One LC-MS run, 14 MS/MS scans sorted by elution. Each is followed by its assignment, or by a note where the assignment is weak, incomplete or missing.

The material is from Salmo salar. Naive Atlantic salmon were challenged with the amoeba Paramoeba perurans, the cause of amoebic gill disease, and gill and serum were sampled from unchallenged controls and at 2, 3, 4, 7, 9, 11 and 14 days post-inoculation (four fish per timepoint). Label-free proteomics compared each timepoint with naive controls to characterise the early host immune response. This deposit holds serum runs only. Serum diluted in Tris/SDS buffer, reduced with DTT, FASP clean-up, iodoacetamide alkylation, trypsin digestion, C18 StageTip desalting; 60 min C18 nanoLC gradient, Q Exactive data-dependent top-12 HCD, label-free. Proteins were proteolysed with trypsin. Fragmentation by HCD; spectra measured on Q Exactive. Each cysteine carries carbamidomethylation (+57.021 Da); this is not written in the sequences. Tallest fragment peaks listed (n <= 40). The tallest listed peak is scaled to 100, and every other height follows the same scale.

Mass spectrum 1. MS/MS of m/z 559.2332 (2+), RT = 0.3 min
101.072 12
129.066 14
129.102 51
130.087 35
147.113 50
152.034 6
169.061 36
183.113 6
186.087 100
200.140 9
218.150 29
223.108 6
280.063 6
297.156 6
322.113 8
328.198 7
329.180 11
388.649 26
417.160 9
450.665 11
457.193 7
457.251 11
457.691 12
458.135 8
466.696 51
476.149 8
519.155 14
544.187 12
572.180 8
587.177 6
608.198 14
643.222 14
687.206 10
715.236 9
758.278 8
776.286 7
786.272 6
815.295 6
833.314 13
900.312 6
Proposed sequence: unknown
Measured neutral mass: 1116.452 Da

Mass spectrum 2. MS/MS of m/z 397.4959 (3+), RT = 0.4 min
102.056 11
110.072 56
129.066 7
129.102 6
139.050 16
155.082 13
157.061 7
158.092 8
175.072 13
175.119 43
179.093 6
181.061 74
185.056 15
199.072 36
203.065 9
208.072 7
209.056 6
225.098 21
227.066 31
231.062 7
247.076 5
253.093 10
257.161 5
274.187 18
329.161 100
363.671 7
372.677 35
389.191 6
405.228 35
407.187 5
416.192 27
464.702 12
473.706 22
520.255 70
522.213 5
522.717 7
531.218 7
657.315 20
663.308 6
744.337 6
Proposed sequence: EDDSSHDMVR
Confidence: 99%
Measured neutral mass: 1189.466 Da
Order not shown by the fragments: none
Fragment matches: 175.119: y1 | 274.187: y2 | 405.228: y3 | 520.255: y4 | 657.315: y5 | 329.161: y5^2 | 372.677: y6^2 | 416.192: y7^2 | 473.706: y8^2 | 531.218: y9^2 | 158.092: y1-NH3 | 257.161: y2-NH3 | 363.671: y6-H2O^2 | 407.187: y7-H2O^2 | 464.702: y8-H2O^2 | 522.213: y9-H2O^2 | 227.066: b2-H2O | 102.056: a1 | 157.061: internal SS-H2O | 175.072: internal SS | 185.056: internal DS-H2O | 203.065: internal DS | 225.098: internal SH | 231.062: internal DD | 247.076: internal DM | 253.093: internal HD | 110.072: immonium H

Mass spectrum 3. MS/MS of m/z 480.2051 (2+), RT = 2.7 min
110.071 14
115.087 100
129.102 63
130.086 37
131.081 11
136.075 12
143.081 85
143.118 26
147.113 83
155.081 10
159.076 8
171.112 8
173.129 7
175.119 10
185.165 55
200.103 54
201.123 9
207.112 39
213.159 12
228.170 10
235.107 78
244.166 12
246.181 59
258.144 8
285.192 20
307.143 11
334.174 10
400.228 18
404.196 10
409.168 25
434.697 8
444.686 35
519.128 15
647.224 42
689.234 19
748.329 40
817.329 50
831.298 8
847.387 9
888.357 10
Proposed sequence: not identified
Measured neutral mass: 958.396 Da

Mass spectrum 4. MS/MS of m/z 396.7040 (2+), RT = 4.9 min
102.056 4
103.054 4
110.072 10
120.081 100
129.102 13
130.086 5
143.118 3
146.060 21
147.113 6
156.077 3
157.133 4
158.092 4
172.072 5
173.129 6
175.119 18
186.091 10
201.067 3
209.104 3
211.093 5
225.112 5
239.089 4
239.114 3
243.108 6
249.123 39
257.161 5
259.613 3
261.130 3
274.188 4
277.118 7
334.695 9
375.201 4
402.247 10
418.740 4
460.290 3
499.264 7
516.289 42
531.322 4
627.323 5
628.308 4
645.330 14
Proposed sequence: FENGAVR
Confidence: 99%
Measured neutral mass: 791.393 Da
Order not shown by the fragments: G4-A5
Fragment matches: 175.119: y1 | 274.188: y2 | 402.247: y4 | 516.289: y5 | 645.330: y6 | 277.118: b2 | 158.092: y1-NH3 | 257.161: y2-NH3 | 499.264: y5-NH3 | 627.323: y6-H2O | 628.308: y6-NH3 | 249.123: a2 | 172.072: internal NG | 243.108: internal NGA | 102.056: immonium E | 120.081: immonium F

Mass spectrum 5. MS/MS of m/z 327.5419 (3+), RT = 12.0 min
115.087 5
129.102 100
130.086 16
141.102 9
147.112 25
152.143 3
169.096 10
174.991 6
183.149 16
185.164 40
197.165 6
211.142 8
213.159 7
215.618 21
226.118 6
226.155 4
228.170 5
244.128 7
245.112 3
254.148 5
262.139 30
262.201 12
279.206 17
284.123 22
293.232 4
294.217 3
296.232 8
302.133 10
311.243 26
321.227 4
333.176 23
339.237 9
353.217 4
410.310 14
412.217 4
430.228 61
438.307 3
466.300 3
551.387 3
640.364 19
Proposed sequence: LVKPLPADK
Confidence: 99%
Measured neutral mass: 979.604 Da
Order not shown by the fragments: L1-V2
Fragment matches: 147.112: y1 | 262.139: y2 | 333.176: y3 | 430.228: y4 | 215.618: y4^2 | 640.364: y6 | 213.159: b2 | 438.307: b4 | 551.387: b5 | 129.102: y1-H2O | 130.086: y1-NH3 | 244.128: y2-H2O | 245.112: y2-NH3 | 412.217: y4-H2O | 211.142: b4-NH3^2 | 185.164: a2 | 410.310: a4 | 141.102: internal PA-CO | 169.096: internal PA | 226.155: internal KP | 228.170: internal VK | 284.123: internal PAD | 339.237: internal KPL

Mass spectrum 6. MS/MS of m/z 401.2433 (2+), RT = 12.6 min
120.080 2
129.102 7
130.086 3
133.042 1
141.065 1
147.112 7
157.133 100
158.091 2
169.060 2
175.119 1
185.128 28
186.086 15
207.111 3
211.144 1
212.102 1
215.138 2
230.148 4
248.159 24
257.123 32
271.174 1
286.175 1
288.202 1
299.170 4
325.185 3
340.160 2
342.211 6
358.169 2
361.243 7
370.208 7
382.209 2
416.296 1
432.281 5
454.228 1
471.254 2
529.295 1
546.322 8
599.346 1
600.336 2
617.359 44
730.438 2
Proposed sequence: ALANAITK
Confidence: 99%
Measured neutral mass: 800.472 Da
Order not shown by the fragments: none
Fragment matches: 147.112: y1 | 248.159: y2 | 361.243: y3 | 432.281: y4 | 546.322: y5 | 617.359: y6 | 730.438: y7 | 185.128: b2 | 370.208: b4 | 129.102: y1-H2O | 130.086: y1-NH3 | 230.148: y2-H2O | 529.295: y5-NH3 | 599.346: y6-H2O | 600.336: y6-NH3 | 157.133: a2 | 342.211: a4 | 158.091: internal AN-CO | 186.086: internal AN | 215.138: internal IT | 257.123: internal ANA | 286.175: internal AIT | 299.170: internal LAN

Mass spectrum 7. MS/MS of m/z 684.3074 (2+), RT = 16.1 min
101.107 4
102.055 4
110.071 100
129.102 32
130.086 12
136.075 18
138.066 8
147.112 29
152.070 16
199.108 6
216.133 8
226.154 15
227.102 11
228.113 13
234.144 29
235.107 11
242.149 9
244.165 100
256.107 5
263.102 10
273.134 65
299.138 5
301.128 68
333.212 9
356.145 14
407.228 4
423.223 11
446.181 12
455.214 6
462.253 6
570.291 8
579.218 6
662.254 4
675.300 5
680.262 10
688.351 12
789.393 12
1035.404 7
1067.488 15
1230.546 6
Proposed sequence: HYYDTPEEVSK
Confidence: 99%
Measured neutral mass: 1366.600 Da
Order not shown by the fragments: Y3-D4, P6-E7
Fragment matches: 147.112: y1 | 234.144: y2 | 333.212: y3 | 462.253: y4 | 688.351: y6 | 789.393: y7 | 1067.488: y9 | 1230.546: y10 | 301.128: b2 | 579.218: b4 | 680.262: b5 | 1035.404: b8 | 129.102: y1-H2O | 130.086: y1-NH3 | 216.133: y2-H2O | 446.181: b3-H2O | 662.254: b5-H2O | 273.134: a2 | 675.300: precursor-H2O^2 | 199.108: internal TP | 227.102: internal PE | 356.145: internal PEE | 455.214: internal PEEV | 101.107: immonium K | 102.055: immonium E | 110.071: immonium H | 136.075: immonium Y

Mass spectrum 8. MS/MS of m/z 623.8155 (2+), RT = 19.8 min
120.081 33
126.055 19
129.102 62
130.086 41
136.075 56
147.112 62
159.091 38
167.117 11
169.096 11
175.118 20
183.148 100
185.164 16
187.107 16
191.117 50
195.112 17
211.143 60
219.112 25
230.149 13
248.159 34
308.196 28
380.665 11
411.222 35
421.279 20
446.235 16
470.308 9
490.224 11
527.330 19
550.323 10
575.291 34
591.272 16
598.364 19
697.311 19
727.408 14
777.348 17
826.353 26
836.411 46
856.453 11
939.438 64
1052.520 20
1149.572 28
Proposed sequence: unidentified
Measured neutral mass: 1245.616 Da

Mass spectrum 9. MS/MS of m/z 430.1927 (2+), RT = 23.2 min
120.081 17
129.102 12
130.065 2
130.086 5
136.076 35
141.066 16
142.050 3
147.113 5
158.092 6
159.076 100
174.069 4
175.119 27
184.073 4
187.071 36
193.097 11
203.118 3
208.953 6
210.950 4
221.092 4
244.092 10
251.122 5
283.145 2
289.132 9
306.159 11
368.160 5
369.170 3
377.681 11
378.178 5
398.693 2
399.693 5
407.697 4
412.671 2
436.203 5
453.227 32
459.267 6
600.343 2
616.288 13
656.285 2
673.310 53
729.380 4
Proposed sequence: DAGYFMR
Confidence: 99%
Measured neutral mass: 858.371 Da
Order not shown by the fragments: D1-A2
Fragment matches: 175.119: y1 | 306.159: y2 | 453.227: y3 | 616.288: y4 | 673.310: y5 | 187.071: b2 | 244.092: b3 | 158.092: y1-NH3 | 289.132: y2-NH3 | 436.203: y3-NH3 | 656.285: y5-NH3 | 159.076: a2 | 193.097: internal GY-CO | 221.092: internal GY | 368.160: internal GYF | 120.081: immonium F | 136.076: immonium Y

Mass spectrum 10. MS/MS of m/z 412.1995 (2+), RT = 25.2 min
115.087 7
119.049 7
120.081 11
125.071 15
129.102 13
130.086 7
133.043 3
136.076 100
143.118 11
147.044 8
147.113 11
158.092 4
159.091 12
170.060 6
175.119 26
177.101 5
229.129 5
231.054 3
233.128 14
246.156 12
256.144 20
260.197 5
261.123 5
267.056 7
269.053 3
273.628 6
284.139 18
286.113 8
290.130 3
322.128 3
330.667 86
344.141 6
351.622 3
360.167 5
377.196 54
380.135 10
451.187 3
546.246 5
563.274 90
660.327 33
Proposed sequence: no confident match
Measured neutral mass: 822.384 Da

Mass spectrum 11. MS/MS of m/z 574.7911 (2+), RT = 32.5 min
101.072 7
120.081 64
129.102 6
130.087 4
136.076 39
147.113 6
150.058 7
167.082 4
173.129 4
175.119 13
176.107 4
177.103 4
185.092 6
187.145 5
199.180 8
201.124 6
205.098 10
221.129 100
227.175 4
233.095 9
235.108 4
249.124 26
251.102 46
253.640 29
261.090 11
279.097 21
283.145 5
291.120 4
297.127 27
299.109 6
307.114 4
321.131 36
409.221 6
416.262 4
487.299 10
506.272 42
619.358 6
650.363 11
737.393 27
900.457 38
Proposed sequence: TFYSYALQR
Confidence: 99%
Measured neutral mass: 1147.568 Da
Order not shown by the fragments: T1-F2, L7-Q8
Fragment matches: 175.119: y1 | 416.262: y3 | 487.299: y4 | 650.363: y5 | 737.393: y6 | 900.457: y7 | 249.124: b2 | 221.129: a2 | 235.108: internal YA | 251.102: internal YS | 101.072: immonium Q | 120.081: immonium F | 136.076: immonium Y

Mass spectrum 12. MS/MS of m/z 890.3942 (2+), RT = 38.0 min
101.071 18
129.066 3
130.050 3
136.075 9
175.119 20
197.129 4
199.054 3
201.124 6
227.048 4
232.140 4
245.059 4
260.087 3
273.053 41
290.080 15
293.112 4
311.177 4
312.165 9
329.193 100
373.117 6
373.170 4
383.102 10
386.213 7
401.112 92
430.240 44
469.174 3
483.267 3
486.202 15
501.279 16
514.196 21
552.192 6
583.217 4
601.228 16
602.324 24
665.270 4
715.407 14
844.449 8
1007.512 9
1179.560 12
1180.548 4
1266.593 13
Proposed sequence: not identified
Measured neutral mass: 1778.774 Da

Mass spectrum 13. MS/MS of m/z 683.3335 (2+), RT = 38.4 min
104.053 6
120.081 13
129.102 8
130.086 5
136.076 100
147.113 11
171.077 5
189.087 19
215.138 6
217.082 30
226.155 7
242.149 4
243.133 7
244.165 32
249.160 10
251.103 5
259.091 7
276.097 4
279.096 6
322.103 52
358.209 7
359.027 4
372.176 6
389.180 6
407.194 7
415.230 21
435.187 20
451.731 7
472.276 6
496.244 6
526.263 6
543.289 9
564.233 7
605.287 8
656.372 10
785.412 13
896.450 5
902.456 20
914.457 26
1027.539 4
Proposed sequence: none found
Measured neutral mass: 1364.652 Da

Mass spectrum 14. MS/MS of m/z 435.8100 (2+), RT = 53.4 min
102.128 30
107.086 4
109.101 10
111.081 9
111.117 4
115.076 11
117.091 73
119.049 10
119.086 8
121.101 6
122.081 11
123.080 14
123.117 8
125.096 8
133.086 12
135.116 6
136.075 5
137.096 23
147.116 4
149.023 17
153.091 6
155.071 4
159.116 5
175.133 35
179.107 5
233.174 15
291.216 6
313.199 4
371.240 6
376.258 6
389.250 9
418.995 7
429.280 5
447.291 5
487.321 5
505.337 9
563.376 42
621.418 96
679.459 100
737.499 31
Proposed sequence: no confident match
Measured neutral mass: 869.605 Da